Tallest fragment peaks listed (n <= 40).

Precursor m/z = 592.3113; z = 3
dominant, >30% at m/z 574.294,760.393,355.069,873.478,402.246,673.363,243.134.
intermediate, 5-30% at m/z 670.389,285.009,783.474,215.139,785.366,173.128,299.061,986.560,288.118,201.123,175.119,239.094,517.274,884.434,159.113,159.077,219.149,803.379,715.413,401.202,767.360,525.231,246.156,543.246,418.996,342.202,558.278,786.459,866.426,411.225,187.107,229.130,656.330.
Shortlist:
* IEVSETGSVLSVGDGVAR (99%)
Modifications: none
Formula: C74H127N21O29
Calculated monoisotopic mass: 1773.9109 Da
Precursor error: +0.7 ppm
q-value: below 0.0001
Order not shown by the fragments: I1-E2, S4-E5, T6-S8, G15-V16
Explained peaks:
int. VS-CO 159.113
int. LS-CO 173.128
y1 175.119
int. VS 187.107
int. LS 201.123
a2 215.139
y2-NH3 229.130
b2 243.134
y2 246.156
b3 342.202
y4 402.246
b4-H2O 411.225
y5 517.274
b5 558.278
y6 574.294
y7-NH3 656.330
y7 673.363
y8 760.393
b8-H2O 785.366
b8 803.379
y9 873.478
b9-H2O 884.434
Looks chimeric with: SAEIIGEVLPR (2+), giving b2 159.077, b3 288.118, b4 401.202, y6 670.389, y7 783.474

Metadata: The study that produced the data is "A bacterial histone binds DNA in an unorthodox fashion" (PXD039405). Sample conditions: organism: Bdellovibrio bacteriovorus; material: cells; extract: whole cell extract; method: Q Exactive, HCD, 120 min gradient. The peptides result from digestion with trypsin. Frag. method: HCD.